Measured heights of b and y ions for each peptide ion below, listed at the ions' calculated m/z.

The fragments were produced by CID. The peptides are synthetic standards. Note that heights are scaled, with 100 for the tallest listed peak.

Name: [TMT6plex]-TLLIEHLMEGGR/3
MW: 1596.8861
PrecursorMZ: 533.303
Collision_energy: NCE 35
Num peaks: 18
289.162 9 y3
418.204 11 y4
444.302 4 b2
464.719 3 y8(2+)
468.789 100 b6(2+)
521.261 2 y9(2+)
525.331 2 b7(2+)
549.245 54 y5
557.386 17 b3
590.852 7 b8(2+)
655.373 6 b9(2+)
662.329 38 y6
670.470 17 b4
683.884 1 b10(2+)
712.394 2 b11(2+)
799.388 50 y7
928.431 3 y8
936.572 2 b6

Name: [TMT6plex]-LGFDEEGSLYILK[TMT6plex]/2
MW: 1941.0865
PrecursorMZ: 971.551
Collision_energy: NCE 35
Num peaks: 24
343.254 10 b1
376.276 36 y1
400.276 8 b2
489.360 36 y2
547.344 11 b3
602.444 23 y3
662.371 100 b4
765.507 29 y4
791.414 22 b5
878.591 13 y5
920.456 38 b6
965.623 2 y6
977.478 4 b7
1022.645 36 y7
1064.510 14 b8
1151.687 21 y8
1177.594 23 b9
1280.730 74 y9
1340.657 31 b10
1395.757 13 y10
1453.741 37 b11
1542.825 5 y11
1566.825 29 b12
1599.847 25 y12

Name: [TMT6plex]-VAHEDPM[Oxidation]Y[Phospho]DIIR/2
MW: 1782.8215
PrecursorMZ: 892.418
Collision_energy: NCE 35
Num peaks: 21
329.239 6 b1
400.276 6 b2
401.287 13 y3
516.314 2 y4
537.335 6 b3
666.377 11 b4
692.784 3 y10(2+)
728.302 3 y11(2+)
748.820 1 b10(2+)
759.344 1 y5
781.404 100 b5
805.362 2 b11(2+)
878.457 1 b6
906.379 3 y6
1003.432 61 y7
1118.459 8 y8
1268.522 1 b8
1383.549 6 b9
1384.560 10 y10
1455.597 5 y11
1609.717 2 b11

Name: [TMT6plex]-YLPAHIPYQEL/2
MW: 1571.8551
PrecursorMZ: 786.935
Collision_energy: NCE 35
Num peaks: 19
261.145 2 y2
389.203 13 y3
393.234 2 b1
406.237 3 b5(2+)
462.779 3 b6(2+)
506.318 8 b2
552.266 1 y4
592.837 4 b8(2+)
603.370 1 b3
649.319 69 y5
656.866 10 b9(2+)
674.407 7 b4
721.388 23 b10(2+)
762.403 9 y6
811.466 28 b5
899.462 2 y7
924.550 100 b6
1067.552 3 y9
1184.667 2 b8

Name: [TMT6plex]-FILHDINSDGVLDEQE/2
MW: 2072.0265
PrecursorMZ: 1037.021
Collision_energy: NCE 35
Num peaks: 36
377.239 6 b1
405.162 2 y3
490.323 16 b2
520.189 3 y4
585.329 7 b8(2+)
603.407 28 b3
633.273 14 y5
642.843 22 b9(2+)
671.354 44 b10(2+)
720.888 73 b11(2+)
732.341 3 y6
740.466 23 b4
777.430 23 b12(2+)
789.362 16 y7
792.363 3 y14(2+)
834.943 100 b13(2+)
855.493 56 b5
899.465 73 b14(2+)
904.389 6 y8
963.494 50 b15(2+)
968.577 42 b6
991.421 7 y9
1082.620 32 b7
1105.464 9 y10
1169.652 13 b8
1218.548 6 y11
1284.679 74 b9
1333.575 3 y12
1341.700 10 b10
1440.768 48 b11
1470.634 8 y13
1553.853 18 b12
1583.718 4 y14
1668.879 13 b13
1696.802 1 y15
1797.922 7 b14

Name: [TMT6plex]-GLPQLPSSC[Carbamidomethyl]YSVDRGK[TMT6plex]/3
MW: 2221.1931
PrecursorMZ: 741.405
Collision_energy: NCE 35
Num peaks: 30
287.192 15 b1
295.203 17 y3(2+)
376.276 3 y1
400.276 26 b2
402.250 1 y5(2+)
433.297 9 y2
445.766 1 y6(2+)
527.298 3 y7(2+)
589.398 9 y3
607.313 2 y8(2+)
625.387 24 b4
650.829 3 y9(2+)
694.346 5 y10(2+)
704.425 3 y4
742.872 3 y11(2+)
799.414 15 y12(2+)
803.494 1 y5
863.443 4 y13(2+)
890.526 3 y6
895.459 6 b14(2+)
911.970 100 y14(2+)
922.556 2 b7
923.970 2 b15(2+)
968.512 5 y15(2+)
1009.588 2 b8
1053.589 2 y7
1169.619 1 b9
1213.620 1 y8
1484.736 9 y11
1633.809 5 b13

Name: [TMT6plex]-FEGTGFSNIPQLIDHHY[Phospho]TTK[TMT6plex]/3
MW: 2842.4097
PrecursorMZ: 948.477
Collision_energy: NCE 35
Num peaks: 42
376.276 67 y1
377.239 26 b1
477.323 13 y2
479.733 32 y5(2+)
506.281 23 b2
548.263 83 y6(2+)
563.303 10 b3
578.371 36 y3
605.776 14 y7(2+)
662.318 13 y8(2+)
664.350 12 b4
718.860 28 y9(2+)
721.372 24 b5
782.890 62 y10(2+)
821.401 64 y4
831.416 99 y11(2+)
868.440 60 b6
887.958 36 y12(2+)
955.472 5 b7
958.460 26 y5
988.496 13 y14(2+)
1012.015 8 b16(2+)
1062.030 31 y15(2+)
1069.515 46 b8
1090.541 17 y16(2+)
1095.519 41 y6
1133.530 23 b17(2+)
1141.064 11 y17(2+)
1169.575 8 y18(2+)
1182.599 100 b9
1184.054 65 b18(2+)
1210.546 35 y7
1234.578 14 b19(2+)
1279.652 3 b10
1323.630 32 y8
1407.711 11 b11
1436.714 3 y9
1520.795 17 b12
1633.879 14 b13
1661.825 11 y11
1748.906 28 b14
1885.965 4 b15